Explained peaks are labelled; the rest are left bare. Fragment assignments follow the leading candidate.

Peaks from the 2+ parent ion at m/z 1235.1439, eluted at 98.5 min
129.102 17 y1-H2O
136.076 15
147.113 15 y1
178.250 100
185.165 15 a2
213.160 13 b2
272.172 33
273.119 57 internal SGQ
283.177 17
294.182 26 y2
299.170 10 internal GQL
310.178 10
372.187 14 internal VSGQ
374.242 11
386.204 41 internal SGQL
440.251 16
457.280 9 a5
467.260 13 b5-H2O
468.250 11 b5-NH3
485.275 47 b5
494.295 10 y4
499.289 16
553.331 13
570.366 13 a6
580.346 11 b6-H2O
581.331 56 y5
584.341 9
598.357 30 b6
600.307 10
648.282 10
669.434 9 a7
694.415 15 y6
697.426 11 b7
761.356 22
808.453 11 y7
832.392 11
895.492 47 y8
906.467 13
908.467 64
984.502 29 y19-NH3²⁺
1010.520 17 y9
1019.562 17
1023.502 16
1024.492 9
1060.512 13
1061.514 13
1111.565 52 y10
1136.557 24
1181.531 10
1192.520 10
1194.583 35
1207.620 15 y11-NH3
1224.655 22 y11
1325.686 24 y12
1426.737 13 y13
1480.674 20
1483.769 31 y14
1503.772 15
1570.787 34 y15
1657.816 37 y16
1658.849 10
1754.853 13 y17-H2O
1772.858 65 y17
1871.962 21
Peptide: LVSGQLVDSSGTTITDSNISTVFK
How sure: very strong, 99%
Error: +3.5 ppm; Cleavages seen: 19 of 23; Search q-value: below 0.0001; Protein match: Copper amine oxidase-like protein (Moth_2343, Q2RG10); Position in protein: 228-251; Taxon: Moorella thermoacetica

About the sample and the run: organism=Moorella thermoacetica ATCC 39073. Sample details: strain: ATCC 39073. Digest: trypsin. Fragment spectra were generated by HCD and measured on Orbitrap Fusion Lumos.